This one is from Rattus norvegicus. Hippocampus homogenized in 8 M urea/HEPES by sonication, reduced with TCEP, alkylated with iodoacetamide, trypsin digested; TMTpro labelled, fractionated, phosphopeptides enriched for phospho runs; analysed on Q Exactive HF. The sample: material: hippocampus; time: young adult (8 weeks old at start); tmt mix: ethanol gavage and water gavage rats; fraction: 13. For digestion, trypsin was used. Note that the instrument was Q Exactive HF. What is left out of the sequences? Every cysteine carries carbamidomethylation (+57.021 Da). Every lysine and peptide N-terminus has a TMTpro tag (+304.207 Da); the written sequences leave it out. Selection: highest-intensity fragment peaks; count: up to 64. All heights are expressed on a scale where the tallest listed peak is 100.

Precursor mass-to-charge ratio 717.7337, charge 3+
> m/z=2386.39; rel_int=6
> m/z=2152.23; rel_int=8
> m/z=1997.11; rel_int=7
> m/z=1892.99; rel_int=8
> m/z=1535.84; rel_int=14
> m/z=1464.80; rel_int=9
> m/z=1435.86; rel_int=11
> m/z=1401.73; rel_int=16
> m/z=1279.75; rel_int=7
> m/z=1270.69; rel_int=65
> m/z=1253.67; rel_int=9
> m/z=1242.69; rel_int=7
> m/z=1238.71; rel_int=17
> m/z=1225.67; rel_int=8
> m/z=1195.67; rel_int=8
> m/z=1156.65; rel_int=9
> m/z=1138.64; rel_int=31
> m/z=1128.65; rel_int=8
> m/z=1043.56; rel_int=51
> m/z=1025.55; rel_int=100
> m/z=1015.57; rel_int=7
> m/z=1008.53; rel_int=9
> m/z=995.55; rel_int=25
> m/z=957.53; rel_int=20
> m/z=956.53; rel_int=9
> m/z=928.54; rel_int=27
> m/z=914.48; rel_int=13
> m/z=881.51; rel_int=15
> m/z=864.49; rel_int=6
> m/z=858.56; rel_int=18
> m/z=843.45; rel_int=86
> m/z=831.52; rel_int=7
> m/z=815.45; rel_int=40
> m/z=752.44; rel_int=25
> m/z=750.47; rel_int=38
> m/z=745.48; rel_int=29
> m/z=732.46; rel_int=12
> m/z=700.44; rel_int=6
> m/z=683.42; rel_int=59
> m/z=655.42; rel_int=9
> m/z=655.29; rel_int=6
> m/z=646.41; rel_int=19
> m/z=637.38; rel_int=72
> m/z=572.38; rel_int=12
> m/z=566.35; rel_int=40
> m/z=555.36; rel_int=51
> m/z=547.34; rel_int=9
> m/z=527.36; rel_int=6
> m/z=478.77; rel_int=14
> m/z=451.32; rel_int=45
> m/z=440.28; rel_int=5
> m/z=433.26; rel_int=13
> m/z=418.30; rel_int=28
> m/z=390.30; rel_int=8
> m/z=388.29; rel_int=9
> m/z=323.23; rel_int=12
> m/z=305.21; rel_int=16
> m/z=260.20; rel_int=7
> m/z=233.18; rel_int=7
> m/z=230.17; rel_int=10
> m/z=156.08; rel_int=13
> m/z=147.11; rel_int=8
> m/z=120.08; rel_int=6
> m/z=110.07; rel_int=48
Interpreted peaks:
451.32,y_1 +K
566.35,y_2 +D
637.38,y_3 +A
750.47,y_4 +L
881.51,y_5 +M
995.55,y_6 +N
1195.67,y_8 +SI
418.30,b_1 +I
555.36,b_2 +H
683.42,b_3 +Q
843.45,b_4 +C
956.53,b_5 +I
478.77,b_5^2
1043.56,b_6 +S
1156.65,b_7 +I
1270.69,b_8 +N
1401.73,b_9 +M
732.46,y_4-18
864.49,y_5-17
1025.55,b_6-18
1138.64,b_7-18
1253.67,b_8-17
390.30,a_1
527.36,a_2
655.42,a_3
815.45,a_4
928.54,a_5
1015.57,a_6
1128.65,a_7
1242.69,a_8
110.07,imm H
305.21,cleaved tag
Putative peptide: IHQCISINMLADK [confident, 99%]
Modifications: only the fixed ones | Explained intensity: 73% | Backbone bonds with an ion: 12 of 12 | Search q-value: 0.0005 | Source protein: Eukaryotic translation initiation factor 3 subunit E (Eif3e, Q641X8) | Species: Rattus norvegicus | Precursor neutral mass: 2150.179 Da